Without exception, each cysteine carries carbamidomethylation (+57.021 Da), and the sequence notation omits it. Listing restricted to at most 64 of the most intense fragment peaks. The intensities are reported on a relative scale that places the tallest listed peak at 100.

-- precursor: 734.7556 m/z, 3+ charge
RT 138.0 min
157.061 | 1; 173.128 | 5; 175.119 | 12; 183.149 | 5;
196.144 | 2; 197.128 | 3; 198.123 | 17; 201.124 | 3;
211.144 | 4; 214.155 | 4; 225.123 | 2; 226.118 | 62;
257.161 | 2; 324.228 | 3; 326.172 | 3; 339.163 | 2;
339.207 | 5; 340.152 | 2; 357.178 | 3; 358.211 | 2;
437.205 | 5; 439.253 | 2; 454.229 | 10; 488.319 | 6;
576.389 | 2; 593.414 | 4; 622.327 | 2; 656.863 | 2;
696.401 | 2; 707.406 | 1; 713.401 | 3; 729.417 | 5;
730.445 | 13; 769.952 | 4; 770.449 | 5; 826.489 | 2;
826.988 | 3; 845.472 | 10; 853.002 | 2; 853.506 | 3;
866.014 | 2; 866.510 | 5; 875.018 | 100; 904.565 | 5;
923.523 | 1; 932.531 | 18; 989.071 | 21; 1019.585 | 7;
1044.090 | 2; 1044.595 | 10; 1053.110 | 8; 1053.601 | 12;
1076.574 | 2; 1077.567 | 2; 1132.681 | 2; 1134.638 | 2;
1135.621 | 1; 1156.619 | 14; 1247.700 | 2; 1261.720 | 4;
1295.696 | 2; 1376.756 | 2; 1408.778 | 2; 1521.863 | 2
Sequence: PQIDPILLRPVDDLELTVR (secure)
Elemental formula: C99H168N26O30
Theoretical neutral mass: 2201.2420 Da
Bonds covered: 13 of 18
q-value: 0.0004
Protein match: DNA-directed RNA polymerase subunit alpha (rpoA, Q1LI63)
Position in protein: 245-263
Observed mass: 2201.245 Da
Explained peaks:
ion	m/z
y1 +R	175.119
y4 +LTV	488.319
y6 +LE	730.445
y7 +D	845.472
y10 +PVD	1156.619
y11++ +R	656.863
y12++ +L	713.401
y13++ +L	769.952
y14++ +I	826.489
y15++ +P	875.018
y16++ +D	932.531
y17++ +I	989.071
y18++ +Q	1053.110
b2 +PQ	226.118
b3 +I	339.207
b4 +D	454.229
y2-NH3	257.161
y3-NH3	358.211
y11-NH3	1295.696
y12-NH3	1408.778
y13-NH3	1521.863
y15-H2O++	866.014
y15-NH3++	866.510
y16-H2O++	923.523
y18-H2O++	1044.090
y18-NH3++	1044.595
b4-NH3	437.205
a2	198.123
int TV-CO	173.128
int PI-CO	183.149
int PV	197.128
int TV	201.124
int PI	211.144
int PIL	324.228
int IDP	326.172
int QID	357.178
int IDPI	439.253
int PILLR	593.414
y13++ M+1	770.449
y14++ M+1	826.988

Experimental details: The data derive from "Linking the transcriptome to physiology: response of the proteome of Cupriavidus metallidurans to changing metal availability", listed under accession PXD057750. The sample is from Cupriavidus metallidurans CH34. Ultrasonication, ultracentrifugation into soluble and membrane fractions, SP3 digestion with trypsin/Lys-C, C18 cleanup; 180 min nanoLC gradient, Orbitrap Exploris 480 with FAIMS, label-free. Sample details: medium: Tris-buffered mineral salt medium with sodium gluconate. Digest: trypsin. The spectra come from Orbitrap Exploris 480, and fragmentation was by HCD.